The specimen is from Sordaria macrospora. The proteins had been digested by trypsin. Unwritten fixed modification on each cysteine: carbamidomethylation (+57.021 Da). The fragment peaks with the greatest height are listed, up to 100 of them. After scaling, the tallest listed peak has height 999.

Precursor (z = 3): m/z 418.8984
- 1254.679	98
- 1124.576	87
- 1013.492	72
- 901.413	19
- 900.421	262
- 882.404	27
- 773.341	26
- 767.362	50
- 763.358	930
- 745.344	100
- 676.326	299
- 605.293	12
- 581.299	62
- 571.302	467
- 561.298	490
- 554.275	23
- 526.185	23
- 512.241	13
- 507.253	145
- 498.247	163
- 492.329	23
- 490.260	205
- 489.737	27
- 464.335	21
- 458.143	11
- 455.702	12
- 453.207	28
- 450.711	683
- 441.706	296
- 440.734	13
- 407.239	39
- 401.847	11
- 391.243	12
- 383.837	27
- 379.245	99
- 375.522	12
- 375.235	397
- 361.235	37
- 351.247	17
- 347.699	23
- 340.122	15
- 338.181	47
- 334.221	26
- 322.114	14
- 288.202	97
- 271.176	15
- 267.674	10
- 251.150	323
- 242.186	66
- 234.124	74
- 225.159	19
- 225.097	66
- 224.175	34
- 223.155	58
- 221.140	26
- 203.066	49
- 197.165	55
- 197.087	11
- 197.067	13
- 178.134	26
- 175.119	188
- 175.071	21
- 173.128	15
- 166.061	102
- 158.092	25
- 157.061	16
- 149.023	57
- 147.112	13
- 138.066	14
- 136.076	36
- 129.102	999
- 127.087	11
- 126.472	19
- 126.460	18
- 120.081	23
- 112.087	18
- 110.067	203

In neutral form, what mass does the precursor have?
That works out to 1253.673 Da: (m/z − 1.00728) × 3.

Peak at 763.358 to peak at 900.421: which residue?
The step is 137.063; histidine (H) has residue mass 137.059 and matches it.

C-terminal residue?
Arginine [R].

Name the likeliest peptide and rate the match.
IKLHSDADSLR [99%]

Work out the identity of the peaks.
  112.087 immonium R-NH3
  158.092 y1-NH3
  175.071 SD-CO internal
  175.119 y1
  203.066 SD internal
  223.155 LH-CO internal
  224.175 b2-H2O
  225.097 HS internal
  225.159 b2-NH3
  242.186 b2
  251.150 LH internal
  271.176 y2-NH3
  288.202 y2
  338.181 LHS internal
  347.699 b6 2+
  375.235 y3
  379.245 KLH internal
  440.734 b8 2+
  441.706 y8-H2O 2+
  450.711 y8 2+
  453.207 LHSD internal
  464.335 a4
  490.260 y4
  492.329 b4
  498.247 y9-H2O 2+
  507.253 y9 2+
  561.298 y5
  571.302 y10 2+
  676.326 y6
  745.344 y7-H2O
  763.358 y7
  882.404 y8-H2O
  900.421 y8
  1013.492 y9
  1124.576 y10-NH3
  1254.679 precursor